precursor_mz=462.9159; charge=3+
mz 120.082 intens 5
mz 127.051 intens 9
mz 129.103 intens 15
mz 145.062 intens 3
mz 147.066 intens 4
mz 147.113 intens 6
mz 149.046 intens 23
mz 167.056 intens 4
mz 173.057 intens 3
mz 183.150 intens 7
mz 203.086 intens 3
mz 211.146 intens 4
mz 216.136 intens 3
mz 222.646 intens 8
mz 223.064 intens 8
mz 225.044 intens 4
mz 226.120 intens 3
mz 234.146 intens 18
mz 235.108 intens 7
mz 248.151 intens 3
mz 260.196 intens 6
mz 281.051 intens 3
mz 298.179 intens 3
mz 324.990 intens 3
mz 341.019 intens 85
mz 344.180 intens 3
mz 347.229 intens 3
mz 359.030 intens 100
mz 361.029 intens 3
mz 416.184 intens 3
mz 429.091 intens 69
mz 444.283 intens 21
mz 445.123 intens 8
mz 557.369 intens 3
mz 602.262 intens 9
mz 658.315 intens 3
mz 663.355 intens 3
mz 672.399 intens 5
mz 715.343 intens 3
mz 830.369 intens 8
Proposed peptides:
* GDDKWIDLPISK (confidence 99%)
Modifications: none
Theoretical neutral mass: 1385.7191 Da
Share of listed intensity explained: 23%
Bonds covered: 9 of 11
Protein match: NADH-cytochrome b5 reductase 2 (MCR1, P36060)
Protein positions: 49-60
Species: Saccharomyces cerevisiae
Order taken from the database: G1-D2, D3-K4
Ions assigned:
129.10 → y1-18
145.06 → a2
147.11 → y1
173.06 → b2
216.14 → y2-18
222.65 → y4(2+)
234.15 → y2
347.23 → y3
416.18 → b4
444.28 → y4
557.37 → y5
602.26 → b5
672.40 → y6
715.34 → b6
830.37 → b7

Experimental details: The sample was obtained from Saccharomyces cerevisiae. Conditions of this sample: material: mitochondria; genotype: wild type; method: Orbitrap Exploris 480, DDA positive mode. The protein sample was treated with trypsin for digestion. MS/MS fragmentation: HCD.